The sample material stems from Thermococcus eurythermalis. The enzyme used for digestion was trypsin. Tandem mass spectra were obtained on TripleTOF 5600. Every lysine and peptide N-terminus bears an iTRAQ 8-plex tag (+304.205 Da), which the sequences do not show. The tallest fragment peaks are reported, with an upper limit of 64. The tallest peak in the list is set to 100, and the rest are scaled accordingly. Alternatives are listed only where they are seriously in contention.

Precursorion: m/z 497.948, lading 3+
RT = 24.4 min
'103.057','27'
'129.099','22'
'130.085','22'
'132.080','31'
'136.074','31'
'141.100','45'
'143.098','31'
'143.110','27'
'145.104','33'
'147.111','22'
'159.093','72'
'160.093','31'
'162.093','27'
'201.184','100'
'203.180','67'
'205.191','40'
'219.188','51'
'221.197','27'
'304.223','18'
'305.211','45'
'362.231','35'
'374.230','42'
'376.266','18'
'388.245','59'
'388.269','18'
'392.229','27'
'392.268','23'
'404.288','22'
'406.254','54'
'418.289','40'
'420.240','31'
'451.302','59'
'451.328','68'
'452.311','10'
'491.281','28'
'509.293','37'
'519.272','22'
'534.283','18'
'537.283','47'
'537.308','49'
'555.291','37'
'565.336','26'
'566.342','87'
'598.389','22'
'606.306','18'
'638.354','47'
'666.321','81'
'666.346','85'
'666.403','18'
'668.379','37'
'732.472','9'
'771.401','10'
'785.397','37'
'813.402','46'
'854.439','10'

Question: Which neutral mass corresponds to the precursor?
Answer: With 1.00728 as the proton mass, (m/z − 1.00728) × 3 = 1490.822 Da.

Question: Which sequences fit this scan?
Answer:
  TMEFIDK (99%)

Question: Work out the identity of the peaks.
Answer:
y1 +K 451.328
y2 +D 566.342
b1 +T 406.254
b2 +M 537.308
b3 +E 666.346
b4 +F 813.402
b2-H2O 519.272
a2 509.293
a3 638.354
intact tag 305.211

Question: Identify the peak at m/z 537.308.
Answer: mz=537.308; ion=b2; description=the first 2 residues (TM), charge 1+